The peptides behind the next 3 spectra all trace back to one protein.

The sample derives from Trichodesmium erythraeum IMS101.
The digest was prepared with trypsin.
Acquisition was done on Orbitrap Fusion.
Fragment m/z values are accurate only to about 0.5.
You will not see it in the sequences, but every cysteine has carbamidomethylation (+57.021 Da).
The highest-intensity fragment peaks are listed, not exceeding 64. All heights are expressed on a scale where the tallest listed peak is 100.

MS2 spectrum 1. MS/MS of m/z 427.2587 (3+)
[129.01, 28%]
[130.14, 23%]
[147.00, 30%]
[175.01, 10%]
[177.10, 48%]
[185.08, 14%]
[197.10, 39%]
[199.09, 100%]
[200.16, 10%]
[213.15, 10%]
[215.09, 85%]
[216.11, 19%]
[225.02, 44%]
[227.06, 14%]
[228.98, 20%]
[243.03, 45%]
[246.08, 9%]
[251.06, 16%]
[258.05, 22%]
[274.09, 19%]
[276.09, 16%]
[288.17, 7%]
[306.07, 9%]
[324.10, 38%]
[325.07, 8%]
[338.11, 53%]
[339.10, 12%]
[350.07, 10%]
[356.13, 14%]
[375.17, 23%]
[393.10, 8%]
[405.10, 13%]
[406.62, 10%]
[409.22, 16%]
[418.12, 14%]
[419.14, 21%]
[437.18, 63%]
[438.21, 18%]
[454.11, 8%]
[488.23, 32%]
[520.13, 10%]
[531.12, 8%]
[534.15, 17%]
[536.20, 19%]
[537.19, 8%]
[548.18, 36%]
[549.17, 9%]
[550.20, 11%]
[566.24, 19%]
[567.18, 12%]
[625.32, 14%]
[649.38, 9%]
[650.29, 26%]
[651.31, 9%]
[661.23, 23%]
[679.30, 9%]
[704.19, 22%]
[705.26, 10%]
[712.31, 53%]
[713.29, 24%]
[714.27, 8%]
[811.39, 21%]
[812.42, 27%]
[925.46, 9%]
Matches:
#1 LIELVSHIVEK (prob. 0.99)
Fragment ions:
[129.01, 28%] y1-H2O
[130.14, 23%] unknown
[147.00, 30%] y1
[175.01, 10%] unknown
[177.10, 48%] unknown
[185.08, 14%] unknown
[197.10, 39%] unknown
[199.09, 100%] a2
[200.16, 10%] unknown
[213.15, 10%] unknown
[215.09, 85%] unknown
[216.11, 19%] unknown
[225.02, 44%] unknown
[227.06, 14%] b2
[228.98, 20%] unknown
[243.03, 45%] unknown
[246.08, 9%] unknown
[251.06, 16%] unknown
[258.05, 22%] y2-H2O
[274.09, 19%] unknown
[276.09, 16%] y2
[288.17, 7%] unknown
[306.07, 9%] unknown
[324.10, 38%] unknown
[325.07, 8%] unknown
[338.11, 53%] b3-H2O
[339.10, 12%] unknown
[350.07, 10%] unknown
[356.13, 14%] b3
[375.17, 23%] y3
[393.10, 8%] unknown
[405.10, 13%] unknown
[406.62, 10%] y7^2
[409.22, 16%] unknown
[418.12, 14%] unknown
[419.14, 21%] unknown
[437.18, 63%] unknown
[438.21, 18%] unknown
[454.11, 8%] unknown
[488.23, 32%] y4
[520.13, 10%] unknown
[531.12, 8%] unknown
[534.15, 17%] unknown
[536.20, 19%] unknown
[537.19, 8%] unknown
[548.18, 36%] unknown
[549.17, 9%] unknown
[550.20, 11%] unknown
[566.24, 19%] unknown
[567.18, 12%] unknown
[625.32, 14%] y5
[649.38, 9%] unknown
[650.29, 26%] unknown
[651.31, 9%] unknown
[661.23, 23%] unknown
[679.30, 9%] unknown
[704.19, 22%] unknown
[705.26, 10%] unknown
[712.31, 53%] y6
[713.29, 24%] y6 13C
[714.27, 8%] unknown
[811.39, 21%] y7
[812.42, 27%] unknown
[925.46, 9%] unknown

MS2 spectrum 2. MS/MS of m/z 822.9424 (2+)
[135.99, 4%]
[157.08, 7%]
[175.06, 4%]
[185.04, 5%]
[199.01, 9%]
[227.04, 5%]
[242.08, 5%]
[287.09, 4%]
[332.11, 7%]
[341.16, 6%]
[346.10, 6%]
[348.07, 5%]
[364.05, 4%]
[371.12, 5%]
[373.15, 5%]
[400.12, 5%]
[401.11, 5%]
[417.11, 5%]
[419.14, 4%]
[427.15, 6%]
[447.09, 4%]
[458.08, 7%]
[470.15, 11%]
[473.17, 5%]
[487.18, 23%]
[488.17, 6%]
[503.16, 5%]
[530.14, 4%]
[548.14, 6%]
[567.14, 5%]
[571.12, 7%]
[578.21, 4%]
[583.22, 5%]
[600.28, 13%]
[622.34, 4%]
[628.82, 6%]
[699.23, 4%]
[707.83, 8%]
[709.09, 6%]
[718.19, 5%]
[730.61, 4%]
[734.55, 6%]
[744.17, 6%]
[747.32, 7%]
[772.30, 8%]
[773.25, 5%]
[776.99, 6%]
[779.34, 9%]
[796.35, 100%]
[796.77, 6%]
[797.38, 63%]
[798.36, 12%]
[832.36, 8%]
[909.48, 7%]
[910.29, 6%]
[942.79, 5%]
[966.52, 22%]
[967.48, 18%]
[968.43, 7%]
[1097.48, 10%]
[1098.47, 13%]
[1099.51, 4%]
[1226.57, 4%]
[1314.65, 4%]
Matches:
#1 ALFSEMGIPVLPSQR (prob. 0.99)
Fragment ions:
[135.99, 4%] unknown
[157.08, 7%] unknown
[175.06, 4%] y1
[185.04, 5%] b2
[199.01, 9%] unknown
[227.04, 5%] unknown
[242.08, 5%] unknown
[287.09, 4%] unknown
[332.11, 7%] b3
[341.16, 6%] unknown
[346.10, 6%] unknown
[348.07, 5%] unknown
[364.05, 4%] unknown
[371.12, 5%] unknown
[373.15, 5%] y3-NH3
[400.12, 5%] unknown
[401.11, 5%] b4-H2O
[417.11, 5%] unknown
[419.14, 4%] b4
[427.15, 6%] unknown
[447.09, 4%] unknown
[458.08, 7%] unknown
[470.15, 11%] y4-NH3
[473.17, 5%] unknown
[487.18, 23%] y4
[488.17, 6%] y4 13C
[503.16, 5%] unknown
[530.14, 4%] b5-H2O
[548.14, 6%] b5
[567.14, 5%] unknown
[571.12, 7%] unknown
[578.21, 4%] unknown
[583.22, 5%] y5-NH3
[600.28, 13%] y5
[622.34, 4%] unknown
[628.82, 6%] unknown
[699.23, 4%] y6
[707.83, 8%] unknown
[709.09, 6%] unknown
[718.19, 5%] b7-H2O
[730.61, 4%] unknown
[734.55, 6%] unknown
[744.17, 6%] unknown
[747.32, 7%] unknown
[772.30, 8%] unknown
[773.25, 5%] unknown
[776.99, 6%] unknown
[779.34, 9%] y7-NH3
[796.35, 100%] y7
[796.77, 6%] unknown
[797.38, 63%] unknown
[798.36, 12%] unknown
[832.36, 8%] b8-NH3
[909.48, 7%] y8
[910.29, 6%] unknown
[942.79, 5%] unknown
[966.52, 22%] y9
[967.48, 18%] unknown
[968.43, 7%] unknown
[1097.48, 10%] y10
[1098.47, 13%] unknown
[1099.51, 4%] unknown
[1226.57, 4%] y11
[1314.65, 4%] a13

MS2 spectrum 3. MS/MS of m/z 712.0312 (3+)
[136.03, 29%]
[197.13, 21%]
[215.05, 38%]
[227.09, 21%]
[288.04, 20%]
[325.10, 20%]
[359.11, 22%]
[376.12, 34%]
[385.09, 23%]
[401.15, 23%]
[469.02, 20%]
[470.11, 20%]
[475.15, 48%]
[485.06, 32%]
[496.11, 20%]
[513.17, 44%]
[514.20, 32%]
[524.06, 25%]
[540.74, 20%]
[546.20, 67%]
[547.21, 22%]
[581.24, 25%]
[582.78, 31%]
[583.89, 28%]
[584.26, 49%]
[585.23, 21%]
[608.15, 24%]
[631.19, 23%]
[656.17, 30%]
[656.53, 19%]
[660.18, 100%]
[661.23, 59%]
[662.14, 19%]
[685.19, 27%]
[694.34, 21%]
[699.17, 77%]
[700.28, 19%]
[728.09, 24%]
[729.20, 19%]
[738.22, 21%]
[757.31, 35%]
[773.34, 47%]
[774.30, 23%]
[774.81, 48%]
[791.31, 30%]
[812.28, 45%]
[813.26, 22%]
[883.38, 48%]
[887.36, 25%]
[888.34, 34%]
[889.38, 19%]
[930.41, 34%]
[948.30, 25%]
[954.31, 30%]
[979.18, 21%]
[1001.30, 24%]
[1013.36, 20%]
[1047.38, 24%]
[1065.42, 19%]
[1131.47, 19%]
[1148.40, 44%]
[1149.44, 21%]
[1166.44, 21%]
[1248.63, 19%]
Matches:
#1 EIEDSSLLVFNNINAVSNR (prob. 0.99)
Fragment ions:
[136.03, 29%] unknown
[197.13, 21%] unknown
[215.05, 38%] a2
[227.09, 21%] unknown
[288.04, 20%] unknown
[325.10, 20%] unknown
[359.11, 22%] y3-NH3
[376.12, 34%] y3
[385.09, 23%] unknown
[401.15, 23%] unknown
[469.02, 20%] b4-H2O
[470.11, 20%] unknown
[475.15, 48%] y4
[485.06, 32%] unknown
[496.11, 20%] unknown
[513.17, 44%] unknown
[514.20, 32%] unknown
[524.06, 25%] unknown
[540.74, 20%] unknown
[546.20, 67%] y5
[547.21, 22%] y5 13C
[581.24, 25%] unknown
[582.78, 31%] unknown
[583.89, 28%] unknown
[584.26, 49%] unknown
[585.23, 21%] unknown
[608.15, 24%] unknown
[631.19, 23%] unknown
[656.17, 30%] unknown
[656.53, 19%] unknown
[660.18, 100%] y6
[661.23, 59%] unknown
[662.14, 19%] unknown
[685.19, 27%] unknown
[694.34, 21%] unknown
[699.17, 77%] unknown
[700.28, 19%] unknown
[728.09, 24%] unknown
[729.20, 19%] unknown
[738.22, 21%] unknown
[757.31, 35%] unknown
[773.34, 47%] y7
[774.30, 23%] unknown
[774.81, 48%] unknown
[791.31, 30%] unknown
[812.28, 45%] unknown
[813.26, 22%] unknown
[883.38, 48%] unknown
[887.36, 25%] y8 or b8
[888.34, 34%] unknown
[889.38, 19%] unknown
[930.41, 34%] unknown
[948.30, 25%] unknown
[954.31, 30%] unknown
[979.18, 21%] unknown
[1001.30, 24%] y9
[1013.36, 20%] unknown
[1047.38, 24%] unknown
[1065.42, 19%] unknown
[1131.47, 19%] y10-NH3
[1148.40, 44%] y10
[1149.44, 21%] y10 13C
[1166.44, 21%] unknown
[1248.63, 19%] unknown

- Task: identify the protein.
  Succinyl-CoA synthetase (ADP-forming) beta subunit (Tery_2750, Q110Z1).

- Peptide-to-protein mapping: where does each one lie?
  ALFSEMGIPVLPSQR (10-24), LIELVSHIVEK (157-167), EIEDSSLLVFNNINAVSNR (234-252).

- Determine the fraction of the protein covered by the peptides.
  In residues: 45 of 405, or 11%.